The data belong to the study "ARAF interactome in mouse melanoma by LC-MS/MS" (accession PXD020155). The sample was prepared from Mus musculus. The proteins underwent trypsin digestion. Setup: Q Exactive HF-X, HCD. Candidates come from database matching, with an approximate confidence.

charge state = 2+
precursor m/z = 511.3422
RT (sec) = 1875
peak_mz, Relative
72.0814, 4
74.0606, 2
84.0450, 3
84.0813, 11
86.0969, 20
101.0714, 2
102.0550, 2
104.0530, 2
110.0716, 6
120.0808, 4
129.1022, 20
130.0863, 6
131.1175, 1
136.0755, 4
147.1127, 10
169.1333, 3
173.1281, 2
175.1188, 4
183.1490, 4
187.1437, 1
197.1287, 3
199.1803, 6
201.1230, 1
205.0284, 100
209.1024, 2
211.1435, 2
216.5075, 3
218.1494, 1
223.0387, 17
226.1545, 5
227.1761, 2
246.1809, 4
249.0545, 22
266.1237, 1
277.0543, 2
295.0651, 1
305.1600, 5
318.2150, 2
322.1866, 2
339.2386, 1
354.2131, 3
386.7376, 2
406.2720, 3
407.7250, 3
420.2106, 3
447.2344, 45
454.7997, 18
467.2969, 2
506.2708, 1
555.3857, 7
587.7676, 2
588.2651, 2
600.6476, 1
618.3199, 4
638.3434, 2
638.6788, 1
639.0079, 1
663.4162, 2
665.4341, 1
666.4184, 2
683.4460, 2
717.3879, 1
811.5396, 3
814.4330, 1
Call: LPKQPVIVK [very high, 99%]
Modified residues: none
Elemental formula: C49H88N12O11
Theoretical neutral mass: 1020.6696 Da
Intensity explained: 32%
Backbone bonds with an ion: 7 of 8
Protein: Large ribosomal subunit protein uL15 (Rpl27a, P14115)
Precursor neutral mass: 1020.670 Da
Residues the ladder does not order: P5-V6
Annotation: 72.0814 is immonium V | 84.0450 is immonium Q-17 | 84.0813 is immonium K-17 | 86.0969 is immonium L/I | 101.0714 is immonium Q | 129.1022 is y1-18 | 130.0863 is y1-17 | 147.1127 is y1 | 183.1490 is a2 | 211.1435 is b2 | 246.1809 is y2 | 339.2386 is b3 | 354.2131 is internal PKQ | 406.2720 is y7^2+ | 454.7997 is y8^2+ | 467.2969 is b4 | 555.3857 is y5 | 663.4162 is b6 | 666.4184 is y6-17 | 683.4460 is y6 | 811.5396 is y7